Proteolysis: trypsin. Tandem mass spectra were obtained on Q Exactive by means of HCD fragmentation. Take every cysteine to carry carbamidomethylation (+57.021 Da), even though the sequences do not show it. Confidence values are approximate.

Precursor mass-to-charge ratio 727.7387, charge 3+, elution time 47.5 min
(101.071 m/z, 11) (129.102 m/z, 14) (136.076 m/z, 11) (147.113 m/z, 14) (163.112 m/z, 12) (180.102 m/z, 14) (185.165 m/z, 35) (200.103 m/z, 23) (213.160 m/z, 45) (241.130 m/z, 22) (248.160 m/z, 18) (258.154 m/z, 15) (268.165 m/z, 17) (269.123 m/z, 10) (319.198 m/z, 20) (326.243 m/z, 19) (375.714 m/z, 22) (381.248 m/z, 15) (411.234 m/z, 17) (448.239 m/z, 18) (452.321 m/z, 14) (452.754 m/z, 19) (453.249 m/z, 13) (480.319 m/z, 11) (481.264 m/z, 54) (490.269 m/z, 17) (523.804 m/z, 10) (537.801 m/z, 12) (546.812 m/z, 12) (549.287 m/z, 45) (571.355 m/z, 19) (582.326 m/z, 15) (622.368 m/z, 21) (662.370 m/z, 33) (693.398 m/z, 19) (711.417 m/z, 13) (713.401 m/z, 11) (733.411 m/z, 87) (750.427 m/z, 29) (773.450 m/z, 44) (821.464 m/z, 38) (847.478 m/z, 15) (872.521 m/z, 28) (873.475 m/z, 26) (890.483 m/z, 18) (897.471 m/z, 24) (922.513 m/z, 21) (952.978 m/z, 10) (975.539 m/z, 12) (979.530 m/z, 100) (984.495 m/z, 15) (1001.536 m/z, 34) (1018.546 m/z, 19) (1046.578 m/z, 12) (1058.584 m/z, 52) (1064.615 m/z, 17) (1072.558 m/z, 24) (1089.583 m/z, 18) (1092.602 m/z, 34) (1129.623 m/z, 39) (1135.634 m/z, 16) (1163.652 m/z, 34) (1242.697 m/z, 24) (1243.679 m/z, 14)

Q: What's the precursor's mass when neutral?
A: 2180.194 Da, where the mass equals 3 times (m/z − 1.00728).

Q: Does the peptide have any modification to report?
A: Yes; citrullination on R15.

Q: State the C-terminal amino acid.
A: Residue: lysine (K).

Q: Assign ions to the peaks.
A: 147.113 y1 +K, 248.160 y2 +T, 319.198 y3 +A, 448.239 y4 +E, 549.287 y5 +T, 662.370 y6 +L, 733.411 y7 +A, 890.483 y8 +R[+0.9840], 1018.546 y9 +Q, 1089.583 y10 +A, 258.154 b2 +TR, 622.368 b6, 693.398 b7 +A, 750.427 b8 +G, 375.714 b8²⁺, 821.464 b9 +A, 411.234 b9²⁺, 922.513 b10 +T, 979.530 b11 +G, 490.269 b11²⁺, 1092.602 b12 +L, 546.812 b12²⁺, 1163.652 b13 +A, 582.326 b13²⁺, 129.102 y1-H2O, 873.475 y8-NH3, 1001.536 y9-NH3, 1072.558 y10-NH3, 241.130 b2-NH3, 452.754 b10-H2O²⁺, 453.249 b10-NH3²⁺, 481.264 b11-H2O²⁺, 537.801 b12-H2O²⁺, 1064.615 a12, 200.103 int(AQ), 268.165 int(PVA), 101.071 imm Q

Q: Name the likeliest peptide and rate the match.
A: TRPPVAAGATGLAQR[+0.9840]ALTEATK - 0.90

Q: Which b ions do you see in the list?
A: b2, b6, b7, b8, b9, b10, b11, b12 and b13.

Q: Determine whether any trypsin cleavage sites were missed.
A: Missed sites: 0.

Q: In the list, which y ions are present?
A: y1, y2, y3, y4, y5, y6, y7, y8, y9 and y10.